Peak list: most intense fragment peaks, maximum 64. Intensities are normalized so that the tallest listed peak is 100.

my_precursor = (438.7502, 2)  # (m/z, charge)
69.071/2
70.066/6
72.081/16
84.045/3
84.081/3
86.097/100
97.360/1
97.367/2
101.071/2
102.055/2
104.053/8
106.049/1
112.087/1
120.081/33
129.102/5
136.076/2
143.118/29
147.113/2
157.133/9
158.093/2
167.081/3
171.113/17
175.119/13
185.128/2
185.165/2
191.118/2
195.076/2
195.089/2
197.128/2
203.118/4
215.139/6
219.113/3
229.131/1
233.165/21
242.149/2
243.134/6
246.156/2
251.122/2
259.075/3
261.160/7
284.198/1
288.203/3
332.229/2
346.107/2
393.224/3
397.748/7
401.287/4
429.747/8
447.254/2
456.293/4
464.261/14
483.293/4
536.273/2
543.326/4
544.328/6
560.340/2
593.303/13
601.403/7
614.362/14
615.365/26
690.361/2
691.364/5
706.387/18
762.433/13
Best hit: AVLEAFAR (confidence 99%)
PTMs: none; Formula: C40H65N11O11; Calculated mass: 875.4865 Da; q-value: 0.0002; Protein's organism: Paracoccus denitrificans; Precursor neutral mass: 875.486 Da; Order not shown by the fragments: A1-V2
What each peak is:
m/z 175.119: y1
m/z 246.156: y2
m/z 393.224: y3
m/z 464.261: y4
m/z 593.303: y5
m/z 706.387: y6
m/z 171.113: b2
m/z 284.198: b3
m/z 158.093: y1-NH3
m/z 229.131: y2-NH3
m/z 143.118: a2
m/z 429.747: p-H2O++
m/z 191.118: AF-CO internal
m/z 215.139: LE-CO internal
m/z 219.113: AF internal
m/z 243.134: LE internal
m/z 72.081: immonium V
m/z 84.045: immonium E-H2O
m/z 86.097: immonium L/I
m/z 102.055: immonium E
m/z 112.087: immonium R-NH3
m/z 120.081: immonium F

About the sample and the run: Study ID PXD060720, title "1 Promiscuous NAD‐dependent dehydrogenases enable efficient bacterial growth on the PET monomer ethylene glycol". Sample source (organism): Paracoccus denitrificans SD1. Conditions of this sample: material: cells. Digestion enzyme: trypsin. The spectra come from Orbitrap Exploris 480, and fragmentation was by HCD.